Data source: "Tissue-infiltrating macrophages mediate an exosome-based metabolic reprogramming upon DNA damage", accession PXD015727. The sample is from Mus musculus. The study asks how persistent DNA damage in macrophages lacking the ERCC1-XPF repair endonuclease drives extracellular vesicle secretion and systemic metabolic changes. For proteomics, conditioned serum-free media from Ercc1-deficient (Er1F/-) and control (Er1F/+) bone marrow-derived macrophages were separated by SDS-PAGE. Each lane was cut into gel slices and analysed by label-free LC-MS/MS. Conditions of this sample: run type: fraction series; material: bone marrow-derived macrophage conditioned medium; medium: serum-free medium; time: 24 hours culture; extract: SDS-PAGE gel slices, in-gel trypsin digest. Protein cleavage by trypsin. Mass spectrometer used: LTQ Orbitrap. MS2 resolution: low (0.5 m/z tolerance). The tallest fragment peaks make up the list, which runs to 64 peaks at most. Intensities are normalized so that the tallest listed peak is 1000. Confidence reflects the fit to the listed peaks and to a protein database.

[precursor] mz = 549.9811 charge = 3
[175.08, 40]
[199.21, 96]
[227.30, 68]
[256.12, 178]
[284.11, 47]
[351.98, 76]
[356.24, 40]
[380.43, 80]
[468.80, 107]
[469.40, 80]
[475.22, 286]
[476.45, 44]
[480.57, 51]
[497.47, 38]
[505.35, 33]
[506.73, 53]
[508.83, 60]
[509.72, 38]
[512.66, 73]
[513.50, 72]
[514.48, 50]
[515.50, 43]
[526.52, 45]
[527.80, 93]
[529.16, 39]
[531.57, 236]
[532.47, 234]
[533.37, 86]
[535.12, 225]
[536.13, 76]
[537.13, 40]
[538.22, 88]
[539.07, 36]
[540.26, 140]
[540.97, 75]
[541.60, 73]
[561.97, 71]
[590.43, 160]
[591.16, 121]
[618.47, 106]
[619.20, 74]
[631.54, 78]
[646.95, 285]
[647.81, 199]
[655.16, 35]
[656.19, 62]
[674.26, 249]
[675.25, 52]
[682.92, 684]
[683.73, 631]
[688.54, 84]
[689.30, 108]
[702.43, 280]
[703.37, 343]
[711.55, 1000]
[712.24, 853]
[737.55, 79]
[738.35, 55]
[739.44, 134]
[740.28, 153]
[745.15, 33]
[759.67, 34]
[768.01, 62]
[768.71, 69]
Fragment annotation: 175.08 is y1 | 475.22 is y3 | 688.54 is y6 | 380.43 is y7^2 | 508.83 is y9^2 | 590.43 is y10^2 | 646.95 is y11^2 | 711.55 is y12^2 | 768.01 is y13^2 | 227.30 is b2 | 356.24 is b3 | 469.40 is b4 | 737.55 is b13^2 | 199.21 is a2
Best hit: LIELYKEAGVGKD[+57.0215]R
Chance of being right: 30%
Next best: LIELYKEAGVGK[+57.0215]DR (prob. 15%); [+57.0215]-LIELYKEAGVGKDR (prob. 10%); LIELYKE[+57.0215]AGVGKDR (prob. 10%); something else (prob. 35%)
Measured neutral mass: 1646.921 Da